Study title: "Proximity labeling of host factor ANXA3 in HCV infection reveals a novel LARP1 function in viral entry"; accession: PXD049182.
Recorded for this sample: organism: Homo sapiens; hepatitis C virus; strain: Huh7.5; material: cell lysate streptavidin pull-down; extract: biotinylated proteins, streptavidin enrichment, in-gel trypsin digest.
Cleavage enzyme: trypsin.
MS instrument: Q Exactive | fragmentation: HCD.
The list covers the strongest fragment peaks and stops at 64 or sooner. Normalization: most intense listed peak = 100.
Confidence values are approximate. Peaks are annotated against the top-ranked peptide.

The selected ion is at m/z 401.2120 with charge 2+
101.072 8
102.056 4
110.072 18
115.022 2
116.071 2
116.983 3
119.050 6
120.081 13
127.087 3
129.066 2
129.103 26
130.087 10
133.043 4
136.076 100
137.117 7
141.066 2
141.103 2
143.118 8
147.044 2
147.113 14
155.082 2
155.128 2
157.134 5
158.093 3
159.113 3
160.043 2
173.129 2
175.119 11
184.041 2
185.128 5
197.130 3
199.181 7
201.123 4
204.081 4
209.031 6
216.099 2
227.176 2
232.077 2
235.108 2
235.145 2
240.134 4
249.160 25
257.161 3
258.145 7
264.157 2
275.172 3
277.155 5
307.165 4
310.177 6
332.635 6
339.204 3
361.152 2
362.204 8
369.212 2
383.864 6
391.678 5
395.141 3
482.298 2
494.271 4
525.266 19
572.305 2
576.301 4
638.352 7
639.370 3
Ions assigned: 185.128: y1+, 339.204: y3+, 525.266: y5+, 638.352: y6+, 277.155: b2+, 249.160: a2+, 102.056: immonium E, 136.076: immonium Y
Call: YLGEGPR[Label:13C(6)15N(4)]
Confidence in the match: 40%
Observed mass: 800.409 Da